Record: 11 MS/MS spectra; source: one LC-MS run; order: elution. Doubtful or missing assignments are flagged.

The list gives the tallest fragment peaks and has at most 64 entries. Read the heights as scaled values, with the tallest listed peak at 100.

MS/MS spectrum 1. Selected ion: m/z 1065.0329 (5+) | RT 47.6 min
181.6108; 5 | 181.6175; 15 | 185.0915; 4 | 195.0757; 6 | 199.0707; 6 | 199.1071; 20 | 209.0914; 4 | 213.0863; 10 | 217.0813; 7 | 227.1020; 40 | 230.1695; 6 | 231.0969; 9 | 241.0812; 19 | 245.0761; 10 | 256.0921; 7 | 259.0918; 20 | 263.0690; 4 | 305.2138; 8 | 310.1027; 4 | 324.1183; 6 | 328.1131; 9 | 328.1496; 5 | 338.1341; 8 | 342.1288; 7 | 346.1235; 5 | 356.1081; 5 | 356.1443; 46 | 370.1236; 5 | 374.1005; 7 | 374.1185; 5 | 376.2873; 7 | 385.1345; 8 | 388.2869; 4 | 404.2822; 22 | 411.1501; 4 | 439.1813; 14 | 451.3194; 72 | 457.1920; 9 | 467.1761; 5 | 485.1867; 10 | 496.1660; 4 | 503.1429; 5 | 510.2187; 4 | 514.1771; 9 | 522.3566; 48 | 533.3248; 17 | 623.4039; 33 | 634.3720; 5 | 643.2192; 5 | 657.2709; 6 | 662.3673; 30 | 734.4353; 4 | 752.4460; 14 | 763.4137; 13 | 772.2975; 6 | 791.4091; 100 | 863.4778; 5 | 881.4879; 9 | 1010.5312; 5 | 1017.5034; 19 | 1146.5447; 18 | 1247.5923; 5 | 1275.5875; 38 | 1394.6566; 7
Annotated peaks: 199.0707 is int(DT-H2O) | 199.1071 is int(EP-CO) | 209.0914 is int(EP-H2O) | 213.0863 is int(ET-H2O) | 217.0813 is int(DT) | 227.1020 is int(EP) | 231.0969 is int(ET) | 241.0812 is int(EE-H2O) | 245.0761 is int(ED) | 259.0918 is int(EE) | 263.0690 is int(M[+15.9949]D) | 305.2138 is cleaved tag | 328.1131 is int(EDT-H2O) | 338.1341 is int(EEP-H2O) | 346.1235 is int(EDT) | 356.1081 is int(EDE-H2O) | 356.1443 is int(EEP) | 374.1185 is int(EDE) | 376.2873 is a1 | 404.2822 is b1 | 451.3194 is y1 | 457.1920 is int(PEET) | 485.1867 is int(EEEP) | 522.3566 is y2 | 533.3248 is b2 | 623.4039 is y3 | 634.3720 is a3 | 657.2709 is int(PEETAE) | 662.3673 is b3 | 734.4353 is y4-H2O | 752.4460 is y4 | 763.4137 is a4 | 791.4091 is b4 | 863.4778 is y5-H2O | 881.4879 is y5 | 1010.5312 is y6 | 1017.5034 is b6 | 1146.5447 is b7 | 1247.5923 is a8 | 1275.5875 is b8 | 1394.6566 is y10-H3PO4
First choice: [+304.2071]-VEEEPEEEPEETAEDTTEDTEQDEDEEM[+15.9949]DVGT[+79.9663]DEEEETAK[+304.2071]
Confidence: 50%
Other candidates: [+304.2071]-VEEEPEEEPEET[+79.9663]AEDTTEDTEQDEDEEM[+15.9949]DVGTDEEEETAK[+304.2071] (10%); [+304.2071]-VEEEPEEEPEETAEDT[+79.9663]TEDTEQDEDEEM[+15.9949]DVGTDEEEETAK[+304.2071] (10%); [+304.2071]-VEEEPEEEPEETAEDTT[+79.9663]EDTEQDEDEEM[+15.9949]DVGTDEEEETAK[+304.2071] (10%)
The fragments leave the site open.

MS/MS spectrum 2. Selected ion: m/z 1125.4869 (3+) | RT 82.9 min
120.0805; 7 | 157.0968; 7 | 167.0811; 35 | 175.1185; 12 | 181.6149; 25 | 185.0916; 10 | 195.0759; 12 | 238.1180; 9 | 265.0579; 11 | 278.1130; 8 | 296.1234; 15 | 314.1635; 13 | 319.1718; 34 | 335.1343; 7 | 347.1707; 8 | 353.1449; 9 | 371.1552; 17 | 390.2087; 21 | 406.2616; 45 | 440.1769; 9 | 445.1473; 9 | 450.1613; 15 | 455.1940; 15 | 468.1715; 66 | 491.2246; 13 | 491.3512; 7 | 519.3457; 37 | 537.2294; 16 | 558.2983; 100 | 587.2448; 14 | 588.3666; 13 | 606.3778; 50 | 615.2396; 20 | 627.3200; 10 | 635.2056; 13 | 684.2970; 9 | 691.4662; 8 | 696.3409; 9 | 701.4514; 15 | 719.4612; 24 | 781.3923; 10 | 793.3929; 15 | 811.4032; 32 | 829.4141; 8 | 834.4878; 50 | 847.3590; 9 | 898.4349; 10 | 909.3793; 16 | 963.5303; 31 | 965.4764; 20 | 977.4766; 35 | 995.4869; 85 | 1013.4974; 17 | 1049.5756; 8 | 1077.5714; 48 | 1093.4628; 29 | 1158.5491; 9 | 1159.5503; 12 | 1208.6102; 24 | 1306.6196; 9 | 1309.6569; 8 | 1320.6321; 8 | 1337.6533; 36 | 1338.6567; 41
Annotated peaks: 120.0805 is imm. F | 157.0968 is int(PS-CO) | 167.0811 is int(PS-H2O) | 175.1185 is y1 | 185.0916 is int(PS) | 265.0579 is int(PS[+79.9663]) | 314.1635 is y7-H3PO4++ | 319.1718 is y3 | 371.1552 is int(PTGD) | 390.2087 is y4 | 406.2616 is b1 | 455.1940 is y9++ | 491.3512 is a2 | 519.3457 is b2 | 558.2983 is y6 | 588.3666 is b3-H2O | 606.3778 is b3 | 627.3200 is y7-H3PO4 | 635.2056 is int(PS[+79.9663]PTGD) | 691.4662 is a4 | 701.4514 is b4-H2O | 719.4612 is b4 | 811.4032 is y9-H3PO4 | 834.4878 is b5 | 898.4349 is y10-H3PO4 | 909.3793 is y9 | 963.5303 is b6 | 995.4869 is y11-H3PO4 | 1049.5756 is a7 | 1077.5714 is b7 | 1093.4628 is y11 | 1158.5491 is y12-H3PO4 | 1159.5503 is y12-H3PO4 iso1 | 1208.6102 is b8 | 1309.6569 is a9 | 1320.6321 is b9-NH3 | 1337.6533 is b9 | 1338.6567 is b9 iso1
First choice: [+304.2071]-TISIDENMEPS[+79.9663]PTGDFYPSPSS[+79.9663]PAAGSR
Confidence: 85%
Other candidates: [+304.2071]-TISIDENMEPSPT[+79.9663]GDFYPSPSS[+79.9663]PAAGSR (10%)
The fragments leave the site open.
Mass error: -1.0 ppm | Explained intensity: 71% | Bond coverage: 15 of 27 | Source protein: Nuclear factor 1 B-type (NFIB, O00712) | Residues: 274-301

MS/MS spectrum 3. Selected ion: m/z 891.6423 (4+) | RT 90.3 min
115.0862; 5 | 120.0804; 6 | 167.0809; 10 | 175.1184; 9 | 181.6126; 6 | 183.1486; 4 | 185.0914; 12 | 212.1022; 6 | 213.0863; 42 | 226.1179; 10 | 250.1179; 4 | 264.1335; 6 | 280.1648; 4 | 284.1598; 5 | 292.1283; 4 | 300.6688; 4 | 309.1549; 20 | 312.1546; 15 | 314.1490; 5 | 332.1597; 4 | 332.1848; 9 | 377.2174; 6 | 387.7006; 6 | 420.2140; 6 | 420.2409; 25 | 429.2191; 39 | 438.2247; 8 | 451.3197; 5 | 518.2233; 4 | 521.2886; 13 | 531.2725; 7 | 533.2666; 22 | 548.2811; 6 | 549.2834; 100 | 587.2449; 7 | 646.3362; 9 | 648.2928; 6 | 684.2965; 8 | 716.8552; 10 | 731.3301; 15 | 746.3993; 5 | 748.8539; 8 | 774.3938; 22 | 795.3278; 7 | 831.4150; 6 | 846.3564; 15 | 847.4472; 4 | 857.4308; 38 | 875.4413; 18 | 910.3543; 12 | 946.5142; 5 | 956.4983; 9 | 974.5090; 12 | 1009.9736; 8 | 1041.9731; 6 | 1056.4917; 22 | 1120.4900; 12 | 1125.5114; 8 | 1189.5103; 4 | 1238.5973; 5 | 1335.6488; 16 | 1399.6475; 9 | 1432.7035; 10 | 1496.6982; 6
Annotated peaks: 120.0804 is imm. F | 167.0809 is int(PS-H2O) | 175.1184 is y1 | 185.0914 is int(PS) | 213.0863 is int(PD) | 226.1179 is int(PQ) | 284.1598 is int(VPS) | 292.1283 is int(SFG) | 312.1546 is int(VPD) | 314.1490 is int(PSF-H2O) | 332.1597 is int(PSF) | 420.2409 is b1 | 518.2233 is int(PSFGE) | 521.2886 is a2 | 531.2725 is b2-H2O | 533.2666 is y4 | 549.2834 is b2 | 646.3362 is b3 | 648.2928 is y5 | 731.3301 is y6-CH4SO | 746.3993 is a4 | 748.8539 is y13-H3PO4++ | 774.3938 is b4 | 795.3278 is y6 | 846.3564 is y7-CH4SO | 847.4472 is a5 | 857.4308 is b5-H2O | 875.4413 is b5 | 910.3543 is y7 | 946.5142 is a6 | 956.4983 is b6-H2O | 974.5090 is b6 | 1056.4917 is y9-CH4SO | 1120.4900 is y9 | 1399.6475 is y12-H3PO4 | 1496.6982 is y13-H3PO4
First choice: [+304.2071]-DEPQTVPDVPSFGES[+79.9663]PPLS[+79.9663]PIDM[+15.9949]DTQER
Confidence: 85%
Other candidates: [+304.2071]-DEPQTVPDVPS[+79.9663]FGESPPLS[+79.9663]PIDM[+15.9949]DTQER (15%)
The fragments leave the site open.
Mass error: -0.7 ppm | Explained intensity: 69% | Bond coverage: 12 of 27 | Source protein: Transcription factor JunD (JUND, P17535) | Residues: 241-268

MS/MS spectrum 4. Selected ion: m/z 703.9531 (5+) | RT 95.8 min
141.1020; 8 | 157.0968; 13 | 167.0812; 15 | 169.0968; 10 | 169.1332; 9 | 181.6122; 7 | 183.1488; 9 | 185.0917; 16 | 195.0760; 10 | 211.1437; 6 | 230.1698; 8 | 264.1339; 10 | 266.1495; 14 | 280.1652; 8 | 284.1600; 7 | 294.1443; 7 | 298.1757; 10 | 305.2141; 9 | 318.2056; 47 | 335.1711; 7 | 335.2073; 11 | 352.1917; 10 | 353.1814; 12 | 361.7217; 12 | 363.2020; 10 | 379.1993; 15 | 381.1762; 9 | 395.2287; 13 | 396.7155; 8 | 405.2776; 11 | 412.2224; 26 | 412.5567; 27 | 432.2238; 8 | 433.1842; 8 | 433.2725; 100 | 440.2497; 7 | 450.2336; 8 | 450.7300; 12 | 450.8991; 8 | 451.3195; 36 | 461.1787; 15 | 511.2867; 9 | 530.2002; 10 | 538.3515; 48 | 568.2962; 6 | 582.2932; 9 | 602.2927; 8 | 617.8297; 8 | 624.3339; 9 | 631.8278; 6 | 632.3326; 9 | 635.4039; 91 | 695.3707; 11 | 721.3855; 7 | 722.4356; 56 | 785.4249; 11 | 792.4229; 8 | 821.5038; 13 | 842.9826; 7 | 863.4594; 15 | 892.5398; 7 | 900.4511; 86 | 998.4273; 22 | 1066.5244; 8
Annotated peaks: 141.1020 is int(PA-CO) | 157.0968 is int(PS-CO) | 167.0812 is int(PS-H2O) | 169.0968 is int(PA) | 183.1488 is int(PL-CO) | 185.0917 is int(PS) | 211.1437 is int(PL) | 266.1495 is int(PAP) | 280.1652 is int(TVP-H2O) | 284.1600 is int(PVS) | 298.1757 is int(TVP) | 305.2141 is cleaved tag | 318.2056 is y3++ | 353.1814 is int(PAPS) | 361.7217 is y4++ | 395.2287 is int(PSPL) | 405.2776 is a1 | 433.2725 is b1 | 440.2497 is int(PLSAA) | 450.2336 is int(PAPSP) | 451.3195 is y1 | 461.1787 is int(PS[+79.9663]PV) | 511.2867 is int(PLSAAA) | 538.3515 is y2 | 635.4039 is y3 | 722.4356 is y4 | 785.4249 is b4-H3PO4 | 821.5038 is y5 | 892.5398 is y6 | 900.4511 is b5-H3PO4 | 998.4273 is b5
First choice: [+304.2071]-QPS[+79.9663]WDPS[+79.9663]PVSSTVPAPSPLSAAAVSPSK[+304.2071]
Confidence: 65%
Other candidates: [+304.2071]-QPS[+79.9663]WDPSPVSSTVPAPS[+79.9663]PLSAAAVSPSK[+304.2071] (10%)
The fragments leave the site open.

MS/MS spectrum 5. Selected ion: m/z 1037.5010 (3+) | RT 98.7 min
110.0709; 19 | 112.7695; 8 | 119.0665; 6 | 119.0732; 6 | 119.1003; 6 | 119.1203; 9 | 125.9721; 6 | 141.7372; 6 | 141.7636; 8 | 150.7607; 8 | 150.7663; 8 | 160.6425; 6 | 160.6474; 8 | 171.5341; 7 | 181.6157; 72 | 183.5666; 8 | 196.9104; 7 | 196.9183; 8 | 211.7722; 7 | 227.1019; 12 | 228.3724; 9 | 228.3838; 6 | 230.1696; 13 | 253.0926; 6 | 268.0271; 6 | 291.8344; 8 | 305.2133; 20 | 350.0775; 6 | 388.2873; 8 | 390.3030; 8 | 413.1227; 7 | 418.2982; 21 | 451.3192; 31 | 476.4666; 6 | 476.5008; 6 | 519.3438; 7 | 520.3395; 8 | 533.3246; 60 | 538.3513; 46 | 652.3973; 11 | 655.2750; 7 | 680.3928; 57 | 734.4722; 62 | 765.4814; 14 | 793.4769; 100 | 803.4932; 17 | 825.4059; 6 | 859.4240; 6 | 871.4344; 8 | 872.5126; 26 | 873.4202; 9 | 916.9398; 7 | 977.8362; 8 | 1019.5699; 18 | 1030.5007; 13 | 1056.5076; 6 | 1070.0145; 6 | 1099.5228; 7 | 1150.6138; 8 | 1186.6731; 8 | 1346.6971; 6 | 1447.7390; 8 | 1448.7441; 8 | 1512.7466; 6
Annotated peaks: 110.0709 is imm. H | 227.1019 is int(PE) | 253.0926 is int(DH) | 305.2133 is cleaved tag | 390.3030 is a1 | 413.1227 is int(DHC[+57.0215]) | 418.2982 is b1 | 451.3192 is y1 | 520.3395 is y2-H2O | 533.3246 is b2 | 538.3513 is y2 | 652.3973 is a3 | 680.3928 is b3 | 734.4722 is y4 | 765.4814 is a4 | 793.4769 is b4 | 803.4932 is y5-H3PO4 | 872.5126 is b5-H2O | 1019.5699 is b6 | 1150.6138 is b7 | 1447.7390 is b10-CH4SO | 1448.7441 is b10-CH4SO iso1
First choice: [+304.2071]-LDFLPEMM[+15.9949]VDHC[+57.0215]SLNSS[+79.9663]PVSK[+304.2071]
Confidence: 90%
Other candidates: none
Mass error: -0.3 ppm | Explained intensity: 61% | Bond coverage: 9 of 20 | Source protein: Isoform 4 of CUGBP Elav-like family member 1 (CELF1, Q92879-4) | Residues: 6-26

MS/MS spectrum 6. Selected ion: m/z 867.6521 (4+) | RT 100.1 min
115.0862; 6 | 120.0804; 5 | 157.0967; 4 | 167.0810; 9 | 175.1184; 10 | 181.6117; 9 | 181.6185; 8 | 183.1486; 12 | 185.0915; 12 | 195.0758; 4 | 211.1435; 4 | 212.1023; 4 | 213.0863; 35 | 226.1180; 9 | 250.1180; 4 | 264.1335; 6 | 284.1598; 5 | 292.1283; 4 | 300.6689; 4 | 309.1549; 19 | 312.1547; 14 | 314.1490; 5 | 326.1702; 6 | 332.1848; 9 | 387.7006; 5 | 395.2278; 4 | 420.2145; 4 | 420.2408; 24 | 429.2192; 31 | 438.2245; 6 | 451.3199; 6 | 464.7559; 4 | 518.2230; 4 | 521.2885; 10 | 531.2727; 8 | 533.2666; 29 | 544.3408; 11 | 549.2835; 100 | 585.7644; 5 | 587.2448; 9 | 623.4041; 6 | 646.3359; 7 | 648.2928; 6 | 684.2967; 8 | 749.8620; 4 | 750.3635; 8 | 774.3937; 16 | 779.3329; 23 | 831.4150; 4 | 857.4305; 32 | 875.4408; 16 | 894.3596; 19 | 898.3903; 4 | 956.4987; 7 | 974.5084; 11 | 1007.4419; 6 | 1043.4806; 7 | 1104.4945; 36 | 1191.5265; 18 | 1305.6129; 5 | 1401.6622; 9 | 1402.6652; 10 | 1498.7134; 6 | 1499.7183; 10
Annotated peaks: 120.0804 is imm. F | 157.0967 is int(PS-CO) | 167.0810 is int(PS-H2O) | 175.1184 is y1 | 183.1486 is int(PL-CO) | 185.0915 is int(PS) | 211.1435 is int(PL) | 213.0863 is int(PD) | 226.1180 is int(PQ) | 284.1598 is int(VPS) | 292.1283 is int(SFG) | 312.1547 is int(VPD) | 326.1702 is int(PID) | 395.2278 is int(PPLS) | 420.2408 is b1 | 518.2230 is int(PSFGE) | 521.2885 is a2 | 531.2727 is b2-H2O | 533.2666 is y4 | 549.2835 is b2 | 646.3359 is b3 | 648.2928 is y5 | 749.8620 is y13++ | 750.3635 is y13++ iso1 | 774.3937 is b4 | 779.3329 is y6 | 857.4305 is b5-H2O | 875.4408 is b5 | 894.3596 is y7 | 956.4987 is b6-H2O | 974.5084 is b6 | 1007.4419 is y8 | 1104.4945 is y9 | 1191.5265 is y10 | 1401.6622 is y12 | 1402.6652 is y12 iso1 | 1498.7134 is y13 | 1499.7183 is y13 iso1
First choice: [+304.2071]-DEPQTVPDVPSFGES[+79.9663]PPLSPIDMDTQER
Confidence: 75%
Other candidates: [+304.2071]-DEPQTVPDVPS[+79.9663]FGESPPLSPIDMDTQER (25%)
The fragments leave the site open.
Source protein: Transcription factor JunD (JUND, P17535) | Residues: 241-268

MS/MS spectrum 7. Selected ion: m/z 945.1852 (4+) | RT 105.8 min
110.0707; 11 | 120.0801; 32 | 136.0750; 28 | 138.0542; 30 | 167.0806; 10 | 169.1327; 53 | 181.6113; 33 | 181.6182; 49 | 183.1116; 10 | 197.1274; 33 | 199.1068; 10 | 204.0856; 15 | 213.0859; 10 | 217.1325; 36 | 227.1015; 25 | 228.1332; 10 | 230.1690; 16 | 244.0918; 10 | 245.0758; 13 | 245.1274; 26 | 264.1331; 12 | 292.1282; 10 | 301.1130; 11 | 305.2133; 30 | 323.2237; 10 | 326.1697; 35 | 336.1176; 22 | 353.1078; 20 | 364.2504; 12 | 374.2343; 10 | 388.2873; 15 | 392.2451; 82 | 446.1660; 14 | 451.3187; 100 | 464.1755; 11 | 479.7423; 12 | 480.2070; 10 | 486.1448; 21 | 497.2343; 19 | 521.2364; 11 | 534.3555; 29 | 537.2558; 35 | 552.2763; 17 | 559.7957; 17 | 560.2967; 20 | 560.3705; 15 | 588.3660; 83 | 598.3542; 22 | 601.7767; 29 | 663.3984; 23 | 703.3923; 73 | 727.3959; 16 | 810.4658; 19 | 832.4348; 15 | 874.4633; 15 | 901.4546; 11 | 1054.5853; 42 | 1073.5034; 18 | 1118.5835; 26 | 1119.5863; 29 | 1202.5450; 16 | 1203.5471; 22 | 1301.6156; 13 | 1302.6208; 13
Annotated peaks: 120.0801 is imm. F | 136.0750 is imm. Y | 301.1130 is int(ENG) | 305.2133 is cleaved tag | 326.1697 is int(PVE) | 336.1176 is int(YGD) | 364.2504 is a1 | 392.2451 is b1 | 451.3187 is y1 | 464.1755 is int(QYGD) | 497.2343 is int(PVENG) | 521.2364 is int(PFFE) | 534.3555 is y2-CH4SO | 559.7957 is y6++ | 560.2967 is y6++ iso1 | 560.3705 is a3 | 588.3660 is b3 | 598.3542 is y2 | 663.3984 is y3-CH4SO | 703.3923 is b4 | 727.3959 is y3 | 810.4658 is y4-CH4SO | 832.4348 is b5 | 874.4633 is y4 | 901.4546 is b6-H3PO4 | 1054.5853 is y6-CH4SO | 1073.5034 is b8-H3PO4 | 1118.5835 is y6 | 1119.5863 is y6 iso1 | 1202.5450 is b9-H3PO4 | 1203.5471 is b9-H3PO4 iso1 | 1301.6156 is b10-H3PO4 | 1302.6208 is b10-H3PO4 iso1
First choice: [+304.2071]-SPVDES[+79.9663]GDEVQYGDVPVENGMAPFFEM[+15.9949]K[+304.2071]
Confidence: 90%
Other candidates: none
Mass error: -0.2 ppm | Explained intensity: 60% | Bond coverage: 9 of 27 | Source protein: Palladin (PALLD, Q8WX93) | Residues: 979-1006

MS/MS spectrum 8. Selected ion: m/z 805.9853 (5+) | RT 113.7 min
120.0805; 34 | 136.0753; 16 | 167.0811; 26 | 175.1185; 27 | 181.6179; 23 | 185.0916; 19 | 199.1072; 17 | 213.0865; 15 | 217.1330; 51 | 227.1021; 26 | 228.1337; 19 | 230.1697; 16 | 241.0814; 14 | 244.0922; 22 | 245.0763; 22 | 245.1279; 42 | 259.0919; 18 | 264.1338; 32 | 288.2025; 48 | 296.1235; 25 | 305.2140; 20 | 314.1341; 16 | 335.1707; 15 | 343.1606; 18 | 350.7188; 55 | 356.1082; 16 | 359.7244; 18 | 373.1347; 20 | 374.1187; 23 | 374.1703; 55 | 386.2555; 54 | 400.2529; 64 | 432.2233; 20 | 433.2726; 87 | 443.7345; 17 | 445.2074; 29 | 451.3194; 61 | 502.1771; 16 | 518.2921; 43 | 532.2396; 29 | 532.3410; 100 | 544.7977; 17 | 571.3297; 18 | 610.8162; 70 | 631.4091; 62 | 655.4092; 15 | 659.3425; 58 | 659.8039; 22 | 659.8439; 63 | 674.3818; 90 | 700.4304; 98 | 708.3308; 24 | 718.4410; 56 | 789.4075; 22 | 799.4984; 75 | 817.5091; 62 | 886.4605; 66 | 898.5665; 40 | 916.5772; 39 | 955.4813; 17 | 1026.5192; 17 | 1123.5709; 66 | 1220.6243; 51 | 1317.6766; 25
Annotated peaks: 120.0805 is imm. F | 167.0811 is int(SP-H2O) | 175.1185 is y1 | 185.0916 is int(SP) | 199.1072 is int(PE-CO) | 213.0865 is int(PD) | 217.1330 is int(PF-CO) | 227.1021 is int(PE) | 228.1337 is int(VQ) | 241.0814 is int(EE-H2O) | 244.0922 is int(QD) | 245.0763 is int(DE) | 245.1279 is int(PF) | 259.0919 is int(EE) | 288.2025 is y2 | 296.1235 is int(PES-H2O) | 305.2140 is cleaved tag | 314.1341 is int(PES) | 343.1606 is int(VQD) | 356.1082 is int(DEE-H2O) | 373.1347 is int(QDE) | 374.1187 is int(DEE) | 374.1703 is int(PFE) | 433.2726 is b1 | 443.7345 is y8++ | 445.2074 is int(PFEA) | 502.1771 is int(QDEE) | 518.2921 is y4 | 532.3410 is b2 | 610.8162 is y12-H3PO4++ | 631.4091 is b3 | 659.3425 is y13-H3PO4++ | 659.8039 is y12++ | 659.8439 is y13-H3PO4++ iso1 | 674.3818 is y6 | 700.4304 is b4-H2O | 708.3308 is y13++ | 718.4410 is b4 | 789.4075 is y7 | 799.4984 is b5-H2O | 817.5091 is b5 | 886.4605 is y8 | 898.5665 is b6-H2O | 916.5772 is b6 | 955.4813 is y9-H3PO4 | 1026.5192 is y10-H3PO4 | 1123.5709 is y11-H3PO4 | 1220.6243 is y12-H3PO4 | 1317.6766 is y13-H3PO4
First choice: [+304.2071]-QVVSVVQDEEVGLPFEAS[+79.9663]PESPPPAS[+79.9663]PDGVTEIR
Confidence: 60%
Other candidates: [+304.2071]-QVVSVVQDEEVGLPFEASPES[+79.9663]PPPAS[+79.9663]PDGVTEIR (35%)
The fragments leave the site open.
Source protein: Protein Niban 2 (NIBAN2, Q96TA1) | Residues: 621-654

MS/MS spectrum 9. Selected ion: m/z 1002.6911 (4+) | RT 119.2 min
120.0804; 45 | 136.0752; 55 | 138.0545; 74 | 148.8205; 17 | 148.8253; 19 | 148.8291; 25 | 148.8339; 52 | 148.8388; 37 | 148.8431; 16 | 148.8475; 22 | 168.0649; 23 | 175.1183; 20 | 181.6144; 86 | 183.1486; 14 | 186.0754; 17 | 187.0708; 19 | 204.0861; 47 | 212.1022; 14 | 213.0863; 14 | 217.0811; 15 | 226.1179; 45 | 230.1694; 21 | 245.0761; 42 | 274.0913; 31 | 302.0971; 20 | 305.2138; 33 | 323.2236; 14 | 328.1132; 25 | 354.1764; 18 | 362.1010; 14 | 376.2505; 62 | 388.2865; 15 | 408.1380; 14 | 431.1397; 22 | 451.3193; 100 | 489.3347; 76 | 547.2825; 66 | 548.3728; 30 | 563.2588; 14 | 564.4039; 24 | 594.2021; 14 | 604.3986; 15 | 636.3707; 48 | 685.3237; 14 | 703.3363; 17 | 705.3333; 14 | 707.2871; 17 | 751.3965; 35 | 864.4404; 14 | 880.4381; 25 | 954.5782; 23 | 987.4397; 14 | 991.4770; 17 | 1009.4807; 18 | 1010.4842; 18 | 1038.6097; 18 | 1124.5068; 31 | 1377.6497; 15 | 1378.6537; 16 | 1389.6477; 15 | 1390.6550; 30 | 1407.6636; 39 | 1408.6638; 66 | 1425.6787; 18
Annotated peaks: 120.0804 is imm. F | 136.0752 is imm. Y | 175.1183 is y1 | 302.0971 is int(DAD) | 305.2138 is cleaved tag | 354.1764 is int(PQQ) | 362.1010 is int(DMD) | 376.2505 is b1 | 408.1380 is int(DEY) | 431.1397 is int(DADE) | 489.3347 is b2 | 547.2825 is y5 | 636.3707 is b3 | 703.3363 is y7-H3PO4 | 705.3333 is int(PQQGFF) | 751.3965 is b4 | 880.4381 is b5 | 991.4770 is b6-H2O | 1009.4807 is b6 | 1010.4842 is b6 iso1 | 1124.5068 is b7 | 1407.6636 is y13-H3PO4 | 1408.6638 is y13-H3PO4 iso1
First choice: [+304.2071]-ALM[+15.9949]DEEDMDDVVDADEYLIPQQGFFSS[+79.9663]PSTSR
Confidence: 65%
Other candidates: [+304.2071]-ALM[+15.9949]DEEDMDDVVDADEYLIPQQGFFS[+79.9663]SPSTSR (25%)
The fragments leave the site open.
Source protein: Epidermal growth factor receptor (EGFR, P00533) | Residues: 1000-1031

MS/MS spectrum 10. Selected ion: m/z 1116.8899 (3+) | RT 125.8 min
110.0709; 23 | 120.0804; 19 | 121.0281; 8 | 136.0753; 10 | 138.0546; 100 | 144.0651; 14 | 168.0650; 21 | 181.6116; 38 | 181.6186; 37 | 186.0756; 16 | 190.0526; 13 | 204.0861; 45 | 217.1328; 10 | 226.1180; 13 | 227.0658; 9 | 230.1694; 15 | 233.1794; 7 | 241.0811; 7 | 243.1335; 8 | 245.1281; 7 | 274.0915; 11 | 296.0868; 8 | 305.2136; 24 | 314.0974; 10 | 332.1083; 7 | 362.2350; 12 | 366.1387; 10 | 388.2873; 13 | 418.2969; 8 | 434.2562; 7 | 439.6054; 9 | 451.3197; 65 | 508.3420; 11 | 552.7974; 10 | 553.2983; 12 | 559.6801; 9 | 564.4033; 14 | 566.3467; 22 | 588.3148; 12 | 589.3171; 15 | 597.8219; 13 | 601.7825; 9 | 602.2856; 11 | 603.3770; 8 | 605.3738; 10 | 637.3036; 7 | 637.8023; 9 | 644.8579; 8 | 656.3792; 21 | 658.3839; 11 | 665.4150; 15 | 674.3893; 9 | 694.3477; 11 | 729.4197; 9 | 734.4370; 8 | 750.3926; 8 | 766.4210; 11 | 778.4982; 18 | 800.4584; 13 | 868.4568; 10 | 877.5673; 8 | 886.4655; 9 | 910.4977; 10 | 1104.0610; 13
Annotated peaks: 110.0709 is imm. H | 305.2136 is cleaved tag | 451.3197 is y1 | 566.3467 is y2 | 601.7825 is b8-H3PO4++ | 602.2856 is b8-H3PO4++ iso1 | 637.3036 is b9-H3PO4++ | 637.8023 is b9-H3PO4++ iso1 | 665.4150 is y3 | 750.3926 is b11-H3PO4++ | 778.4982 is y4 | 877.5673 is y5
First choice: [+304.2071]-RGS[+79.9663]S[+79.9663]PDVHALLEITEESDAVLVDK[+304.2071]
Confidence: 65%
Other candidates: [+304.2071]-RGSS[+79.9663]PDVHALLEITEES[+79.9663]DAVLVDK[+304.2071] (10%); [+304.2071]-RGSS[+79.9663]PDVHALLEIT[+79.9663]EESDAVLVDK[+304.2071] (5%)
The fragments leave the site open.
Source protein: Caveolae-associated protein 1 (CAVIN1, Q6NZI2) | Residues: 363-386

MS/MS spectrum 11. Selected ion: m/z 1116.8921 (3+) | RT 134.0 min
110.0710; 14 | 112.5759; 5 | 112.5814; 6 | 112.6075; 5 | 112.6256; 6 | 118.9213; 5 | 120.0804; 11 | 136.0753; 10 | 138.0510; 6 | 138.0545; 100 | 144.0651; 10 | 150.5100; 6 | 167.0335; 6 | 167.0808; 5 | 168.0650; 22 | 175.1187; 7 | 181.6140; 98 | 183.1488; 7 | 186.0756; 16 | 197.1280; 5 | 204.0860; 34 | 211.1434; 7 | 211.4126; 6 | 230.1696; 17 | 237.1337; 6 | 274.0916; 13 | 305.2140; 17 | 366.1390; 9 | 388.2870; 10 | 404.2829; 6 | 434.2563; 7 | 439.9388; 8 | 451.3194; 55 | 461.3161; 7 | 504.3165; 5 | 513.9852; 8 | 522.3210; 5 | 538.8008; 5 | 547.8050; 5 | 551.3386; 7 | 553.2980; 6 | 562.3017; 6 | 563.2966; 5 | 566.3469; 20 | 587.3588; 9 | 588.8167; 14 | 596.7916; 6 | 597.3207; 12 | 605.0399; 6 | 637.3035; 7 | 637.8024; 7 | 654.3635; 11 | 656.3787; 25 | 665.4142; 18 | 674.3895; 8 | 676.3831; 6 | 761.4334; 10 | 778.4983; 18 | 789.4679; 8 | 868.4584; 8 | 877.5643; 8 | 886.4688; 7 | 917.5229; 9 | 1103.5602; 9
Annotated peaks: 110.0710 is imm. H | 305.2140 is cleaved tag | 451.3194 is y1 | 461.3161 is b1 | 566.3469 is y2 | 587.3588 is b3-H2O | 597.3207 is b9-H3PO4++ | 637.3035 is b9-H2O++ | 637.8024 is b9-H2O++ iso1 | 665.4142 is y3 | 674.3895 is b4-H3PO4 | 778.4983 is y4 | 877.5643 is y5 | 886.4688 is b6-H3PO4
First choice: [+304.2071]-RGSS[+79.9663]PDVHALLEITEES[+79.9663]DAVLVDK[+304.2071]
Confidence: 35%
Other candidates: [+304.2071]-RGS[+79.9663]SPDVHALLEITEES[+79.9663]DAVLVDK[+304.2071] (20%); [+304.2071]-RGSS[+79.9663]PDVHALLEIT[+79.9663]EESDAVLVDK[+304.2071] (20%); [+304.2071]-RGS[+79.9663]SPDVHALLEIT[+79.9663]EESDAVLVDK[+304.2071] (10%)
The fragments leave the site open.
Source protein: Caveolae-associated protein 1 (CAVIN1, Q6NZI2) | Residues: 363-386

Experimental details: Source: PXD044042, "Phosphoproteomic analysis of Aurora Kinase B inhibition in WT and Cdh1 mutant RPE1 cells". Species: Homo sapiens. Sample conditions: strain: RPE1; material: cells; tmt mix: wild type and Cdh1 mutant, barasertib and untreated. Proteolysis: trypsin. The mass spectrometer used was Orbitrap Eclipse, with HCD as the fragmentation method.